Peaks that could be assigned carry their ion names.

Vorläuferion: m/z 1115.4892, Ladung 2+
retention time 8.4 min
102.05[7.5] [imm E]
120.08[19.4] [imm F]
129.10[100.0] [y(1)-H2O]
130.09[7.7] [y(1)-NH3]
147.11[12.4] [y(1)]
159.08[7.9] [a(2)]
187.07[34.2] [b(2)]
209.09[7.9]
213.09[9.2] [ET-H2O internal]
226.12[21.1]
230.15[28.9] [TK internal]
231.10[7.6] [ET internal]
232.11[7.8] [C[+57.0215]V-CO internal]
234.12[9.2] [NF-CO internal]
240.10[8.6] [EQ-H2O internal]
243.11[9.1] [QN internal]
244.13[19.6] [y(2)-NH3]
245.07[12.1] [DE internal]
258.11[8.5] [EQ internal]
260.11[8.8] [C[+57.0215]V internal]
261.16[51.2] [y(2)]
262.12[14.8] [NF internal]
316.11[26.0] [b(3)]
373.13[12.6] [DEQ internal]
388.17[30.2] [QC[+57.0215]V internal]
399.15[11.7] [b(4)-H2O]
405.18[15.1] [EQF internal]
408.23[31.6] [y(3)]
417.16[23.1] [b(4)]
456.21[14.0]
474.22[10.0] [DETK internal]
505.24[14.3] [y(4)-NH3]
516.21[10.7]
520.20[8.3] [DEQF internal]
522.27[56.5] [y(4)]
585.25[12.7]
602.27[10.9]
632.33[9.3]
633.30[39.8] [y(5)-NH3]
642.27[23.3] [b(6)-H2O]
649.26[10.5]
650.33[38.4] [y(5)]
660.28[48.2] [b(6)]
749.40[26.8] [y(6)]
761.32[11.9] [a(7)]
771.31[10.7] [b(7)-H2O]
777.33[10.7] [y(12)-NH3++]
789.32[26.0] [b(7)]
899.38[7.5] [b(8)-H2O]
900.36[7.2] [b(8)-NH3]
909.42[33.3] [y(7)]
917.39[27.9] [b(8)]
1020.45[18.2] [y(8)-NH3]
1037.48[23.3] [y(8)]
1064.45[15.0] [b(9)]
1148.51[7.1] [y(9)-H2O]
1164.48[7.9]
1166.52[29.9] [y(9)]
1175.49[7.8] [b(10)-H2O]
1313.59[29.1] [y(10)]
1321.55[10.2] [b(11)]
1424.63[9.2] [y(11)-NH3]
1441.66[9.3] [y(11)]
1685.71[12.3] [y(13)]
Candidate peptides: {"ADETKDEQFEQC[+57.0215]VQNFNK": "high"}
Modifications: carbamidomethylation on C12; Chemical formula: C93H140N26O36S; Precursor error: -0.3 ppm; Backbone bonds with an ion: 16 of 17; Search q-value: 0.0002; Precursor neutral mass: 2228.964 Da; Order not fixed by the main ion series: A1-D2

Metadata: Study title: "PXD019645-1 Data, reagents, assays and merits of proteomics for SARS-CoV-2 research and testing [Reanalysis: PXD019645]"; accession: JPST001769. Peptides were produced with trypsin as the protease. The peptides were measured on Orbitrap Fusion Lumos.